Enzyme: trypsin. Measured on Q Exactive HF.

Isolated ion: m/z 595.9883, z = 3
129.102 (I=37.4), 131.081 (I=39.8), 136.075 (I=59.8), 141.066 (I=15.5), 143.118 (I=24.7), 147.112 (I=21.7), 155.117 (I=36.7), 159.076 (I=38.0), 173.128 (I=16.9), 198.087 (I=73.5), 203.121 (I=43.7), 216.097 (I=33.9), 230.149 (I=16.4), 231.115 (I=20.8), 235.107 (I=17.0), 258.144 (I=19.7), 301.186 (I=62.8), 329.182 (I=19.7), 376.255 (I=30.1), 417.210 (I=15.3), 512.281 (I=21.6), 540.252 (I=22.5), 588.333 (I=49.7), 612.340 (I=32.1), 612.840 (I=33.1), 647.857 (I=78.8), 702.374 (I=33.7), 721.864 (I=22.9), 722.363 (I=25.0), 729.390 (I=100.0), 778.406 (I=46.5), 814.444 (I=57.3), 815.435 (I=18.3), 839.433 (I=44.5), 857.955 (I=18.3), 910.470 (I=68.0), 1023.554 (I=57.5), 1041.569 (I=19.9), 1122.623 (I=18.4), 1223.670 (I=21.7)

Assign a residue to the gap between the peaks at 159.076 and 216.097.
That is a gap of 57.021, so it matches glycine (G) (residue mass 57.021).

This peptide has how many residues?
17 residues long.

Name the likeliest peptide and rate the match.
ASGLYATVIAHNPDTKK (confidence 99%)

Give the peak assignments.
y1-H2O 129.10; a2 131.08; immonium Y 136.08; b2-H2O 141.07; y1 147.11; b2 159.08; b3-H2O 198.09; b3 216.10; internal TK 230.15; internal YA 235.11; internal SGL 258.14; a4 301.19; b4 329.18; y3 376.26; y9++ 512.28; y5 588.33; y11++ 612.34; y11++ iso1 612.84; y12++ 647.86; y6 702.37; y13++ 729.39; y15++ 814.44; y7 839.43; y16++ 857.96; y8 910.47; y9 1023.55; y10 1122.62; y11 1223.67

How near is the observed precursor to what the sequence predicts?
m/z calculated: 595.9880. Resulting error: +0.5 ppm.

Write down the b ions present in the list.
b2, b3 and b4.